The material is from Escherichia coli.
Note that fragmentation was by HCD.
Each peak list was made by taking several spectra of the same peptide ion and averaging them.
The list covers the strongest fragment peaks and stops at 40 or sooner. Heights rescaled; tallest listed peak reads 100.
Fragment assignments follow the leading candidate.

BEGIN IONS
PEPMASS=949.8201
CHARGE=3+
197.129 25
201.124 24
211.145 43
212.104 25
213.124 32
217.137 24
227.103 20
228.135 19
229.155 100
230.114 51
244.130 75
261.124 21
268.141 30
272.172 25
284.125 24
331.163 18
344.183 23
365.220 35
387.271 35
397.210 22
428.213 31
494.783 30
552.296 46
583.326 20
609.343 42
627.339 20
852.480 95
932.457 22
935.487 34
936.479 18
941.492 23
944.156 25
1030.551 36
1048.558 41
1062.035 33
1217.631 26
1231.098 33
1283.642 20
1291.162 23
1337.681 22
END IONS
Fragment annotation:
268.141,b2
387.271,y3
494.783,y8^2+
552.296,y9^2+
944.156,precursor-NH3^3+
1231.098,b22^2+
Proposed sequence: Q[Gln->pyro-Glu]RFPTLPFMALTATADDTTRQDIVR
Probability correct: 60%
Close rivals: none